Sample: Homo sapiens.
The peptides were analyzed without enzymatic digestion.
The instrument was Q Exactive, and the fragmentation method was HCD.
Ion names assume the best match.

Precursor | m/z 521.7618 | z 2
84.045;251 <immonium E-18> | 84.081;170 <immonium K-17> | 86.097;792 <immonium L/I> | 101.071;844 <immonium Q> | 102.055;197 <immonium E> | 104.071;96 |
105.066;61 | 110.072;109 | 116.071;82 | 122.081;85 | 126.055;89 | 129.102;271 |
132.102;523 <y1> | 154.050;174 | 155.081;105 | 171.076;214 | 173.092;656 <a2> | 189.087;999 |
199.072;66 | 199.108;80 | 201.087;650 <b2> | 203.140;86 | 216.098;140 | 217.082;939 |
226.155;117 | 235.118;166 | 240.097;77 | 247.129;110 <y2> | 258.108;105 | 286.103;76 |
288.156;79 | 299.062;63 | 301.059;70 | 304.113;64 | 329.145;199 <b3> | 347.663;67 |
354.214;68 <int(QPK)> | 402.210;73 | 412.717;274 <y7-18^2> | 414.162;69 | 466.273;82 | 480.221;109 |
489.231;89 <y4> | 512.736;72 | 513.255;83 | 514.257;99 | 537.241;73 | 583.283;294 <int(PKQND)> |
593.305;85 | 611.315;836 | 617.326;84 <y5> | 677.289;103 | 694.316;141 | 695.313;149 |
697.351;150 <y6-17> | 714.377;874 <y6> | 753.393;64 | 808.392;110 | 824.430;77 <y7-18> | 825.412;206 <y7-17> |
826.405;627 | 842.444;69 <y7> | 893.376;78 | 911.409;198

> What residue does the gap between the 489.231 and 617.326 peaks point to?
The two peaks differ by 128.095; this matches lysine (K), residue mass 128.095.

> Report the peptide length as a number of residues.
Residue count: 9.

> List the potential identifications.
AEQPKQNDL (prob. 0.99)

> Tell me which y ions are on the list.
y1, y2, y4, y5, y6 and y7.